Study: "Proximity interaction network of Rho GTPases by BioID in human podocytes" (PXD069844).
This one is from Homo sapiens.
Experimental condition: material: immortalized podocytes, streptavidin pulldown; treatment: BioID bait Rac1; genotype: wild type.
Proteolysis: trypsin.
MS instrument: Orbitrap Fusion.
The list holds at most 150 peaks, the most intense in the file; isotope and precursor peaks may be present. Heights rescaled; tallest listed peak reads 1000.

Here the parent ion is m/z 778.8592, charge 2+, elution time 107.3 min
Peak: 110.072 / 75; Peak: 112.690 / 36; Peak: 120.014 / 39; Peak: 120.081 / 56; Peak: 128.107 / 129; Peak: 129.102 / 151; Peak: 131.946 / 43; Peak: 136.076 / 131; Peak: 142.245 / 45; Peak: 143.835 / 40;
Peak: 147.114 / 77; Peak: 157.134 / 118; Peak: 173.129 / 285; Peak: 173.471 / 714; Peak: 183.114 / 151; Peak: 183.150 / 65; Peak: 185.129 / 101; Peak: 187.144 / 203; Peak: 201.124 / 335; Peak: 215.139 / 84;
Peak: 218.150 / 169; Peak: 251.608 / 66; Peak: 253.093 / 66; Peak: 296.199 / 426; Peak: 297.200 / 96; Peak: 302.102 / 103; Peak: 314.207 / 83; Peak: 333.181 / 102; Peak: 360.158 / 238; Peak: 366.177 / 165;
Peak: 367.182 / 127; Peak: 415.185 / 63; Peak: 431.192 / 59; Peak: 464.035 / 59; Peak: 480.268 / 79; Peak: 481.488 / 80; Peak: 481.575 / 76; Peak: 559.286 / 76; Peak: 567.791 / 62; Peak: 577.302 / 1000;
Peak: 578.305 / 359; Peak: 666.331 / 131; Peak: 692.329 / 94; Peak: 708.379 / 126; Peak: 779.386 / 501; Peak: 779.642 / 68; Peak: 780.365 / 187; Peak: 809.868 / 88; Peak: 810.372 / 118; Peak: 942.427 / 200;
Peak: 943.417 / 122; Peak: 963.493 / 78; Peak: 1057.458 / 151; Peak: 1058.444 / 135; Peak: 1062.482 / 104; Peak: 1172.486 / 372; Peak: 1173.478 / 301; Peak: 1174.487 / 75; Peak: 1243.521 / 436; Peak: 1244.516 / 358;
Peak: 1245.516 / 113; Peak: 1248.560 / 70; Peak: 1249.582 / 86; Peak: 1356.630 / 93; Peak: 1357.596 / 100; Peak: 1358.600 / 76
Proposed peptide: VTIADDYSDPFDAK
Conf.: high, 99%
Alternatives: none close
Calculated monoisotopic mass: 1555.7042 Da | Explained intensity: 59% | Bonds covered: 10 of 13 | Precursor neutral mass: 1555.704 Da | Order taken from the database: V1-T2, Y7-S8, P10-F11
Peak assignments: 120.081 -> Imm-F, 129.102 -> y1-H2O, 136.076 -> Imm-Y, 147.114 -> y1, 157.134 -> internal-IA-CO, 173.129 -> a2, 183.114 -> b2-H2O, 185.129 -> internal-IA, 187.144 -> internal-TI-CO, 201.124 -> b2, 215.139 -> internal-TI, 218.150 -> y2, 296.199 -> b3-H2O, 297.200 -> b3-H2O isotope, 302.102 -> internal-ADD, 314.207 -> b3, 333.181 -> y3, 360.158 -> internal-DPF, 415.185 -> internal-IADD, 431.192 -> internal-PFDA, 559.286 -> y5-H2O, 577.302 -> y5, 578.305 -> y5 isotope, 692.329 -> y6, 942.427 -> y8, 1057.458 -> y9, 1172.486 -> y10, 1243.521 -> y11, 1244.516 -> y11 isotope, 1245.516 -> y11 2nd isotope, 1356.630 -> y12